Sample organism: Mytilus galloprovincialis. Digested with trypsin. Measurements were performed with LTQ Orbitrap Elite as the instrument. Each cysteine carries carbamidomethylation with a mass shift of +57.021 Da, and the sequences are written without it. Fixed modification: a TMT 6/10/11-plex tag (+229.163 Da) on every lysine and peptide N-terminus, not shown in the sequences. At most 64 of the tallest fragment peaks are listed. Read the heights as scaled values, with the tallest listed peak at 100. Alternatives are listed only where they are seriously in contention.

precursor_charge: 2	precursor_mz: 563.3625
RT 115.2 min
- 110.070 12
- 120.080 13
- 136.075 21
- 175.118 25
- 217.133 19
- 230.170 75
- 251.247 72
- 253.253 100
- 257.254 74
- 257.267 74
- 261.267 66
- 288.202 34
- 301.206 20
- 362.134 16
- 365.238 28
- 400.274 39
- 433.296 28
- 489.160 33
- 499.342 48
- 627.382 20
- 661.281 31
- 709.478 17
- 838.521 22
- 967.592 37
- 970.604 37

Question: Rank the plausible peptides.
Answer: AVVPLEIR (confident)

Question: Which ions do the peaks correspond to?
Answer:
y1: 175.118
intact tag: 230.170
y2: 288.202
b1: 301.206
b2: 400.274
b3: 499.342
y5: 627.382
b5: 709.478
b6: 838.521

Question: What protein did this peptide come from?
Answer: Transcription elongation regulator 1 (MGAL_10B061028, A0A8B6FQY8), residues 538 to 545.

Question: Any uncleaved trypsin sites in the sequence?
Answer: It has none.

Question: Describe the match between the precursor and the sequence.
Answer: Calculated m/z 563.3633 implies an error of -1.4 ppm.

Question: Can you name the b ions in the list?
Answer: b1, b2, b3, b5 and b6.